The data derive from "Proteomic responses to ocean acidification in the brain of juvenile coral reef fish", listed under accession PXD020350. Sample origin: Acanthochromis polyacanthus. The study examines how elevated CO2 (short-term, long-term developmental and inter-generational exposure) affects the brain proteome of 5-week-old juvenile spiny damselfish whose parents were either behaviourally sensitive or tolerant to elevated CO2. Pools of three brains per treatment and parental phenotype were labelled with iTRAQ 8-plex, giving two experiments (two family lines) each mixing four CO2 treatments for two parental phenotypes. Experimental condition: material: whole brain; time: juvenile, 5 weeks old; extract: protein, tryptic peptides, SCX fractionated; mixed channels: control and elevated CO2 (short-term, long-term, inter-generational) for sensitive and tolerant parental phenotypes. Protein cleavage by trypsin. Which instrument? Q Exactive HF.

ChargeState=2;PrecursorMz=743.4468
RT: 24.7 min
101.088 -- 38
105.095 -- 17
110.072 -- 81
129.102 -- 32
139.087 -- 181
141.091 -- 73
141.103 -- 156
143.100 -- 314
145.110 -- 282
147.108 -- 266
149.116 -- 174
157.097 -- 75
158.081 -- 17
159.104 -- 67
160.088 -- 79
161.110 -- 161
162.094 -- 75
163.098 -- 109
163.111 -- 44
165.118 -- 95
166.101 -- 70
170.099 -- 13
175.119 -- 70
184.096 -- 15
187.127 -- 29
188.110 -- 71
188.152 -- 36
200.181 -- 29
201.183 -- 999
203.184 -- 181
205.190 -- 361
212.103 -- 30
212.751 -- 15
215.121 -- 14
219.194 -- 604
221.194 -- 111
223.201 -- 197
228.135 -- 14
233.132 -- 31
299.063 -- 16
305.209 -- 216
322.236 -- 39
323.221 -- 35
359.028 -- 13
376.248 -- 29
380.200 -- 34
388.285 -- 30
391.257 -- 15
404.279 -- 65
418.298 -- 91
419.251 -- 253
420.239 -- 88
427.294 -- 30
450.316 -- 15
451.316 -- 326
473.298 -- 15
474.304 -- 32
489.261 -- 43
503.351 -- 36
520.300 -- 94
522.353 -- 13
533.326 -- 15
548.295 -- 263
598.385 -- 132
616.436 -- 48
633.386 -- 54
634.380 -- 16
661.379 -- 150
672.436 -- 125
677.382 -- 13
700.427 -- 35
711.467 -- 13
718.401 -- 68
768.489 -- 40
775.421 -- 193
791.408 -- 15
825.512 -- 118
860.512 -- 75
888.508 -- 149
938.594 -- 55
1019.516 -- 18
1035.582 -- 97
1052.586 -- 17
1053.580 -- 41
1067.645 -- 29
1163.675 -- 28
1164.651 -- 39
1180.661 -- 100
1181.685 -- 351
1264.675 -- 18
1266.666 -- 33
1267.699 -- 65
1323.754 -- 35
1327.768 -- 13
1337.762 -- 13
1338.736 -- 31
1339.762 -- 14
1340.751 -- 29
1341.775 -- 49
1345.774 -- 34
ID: [+304.2054]-NELGGIFK[+304.2054]
Chance of being right: 99%
Modifications: an iTRAQ 8-plex tag on the N-terminus and an iTRAQ 8-plex tag on K8
Elemental formula: C54[13C]14H112N16[15N]2O18
Theoretical neutral mass: 1484.8812 Da
Explained intensity: 25%
Species: Acanthochromis polyacanthus
Measured neutral mass: 1484.879 Da
Residues whose order the peaks leave open: none
Peaks accounted for: 228.135 (int(LGG)) | 305.209 (tag ion) | 391.257 (a1) | 419.251 (b1) | 451.316 (y1) | 520.300 (a2) | 548.295 (b2) | 598.385 (y2) | 633.386 (a3) | 661.379 (b3) | 711.467 (y3) | 718.401 (b4) | 768.489 (y4) | 775.421 (b5) | 825.512 (y5) | 860.512 (a6) | 888.508 (b6) | 938.594 (y6) | 1035.582 (b7) | 1067.645 (y7)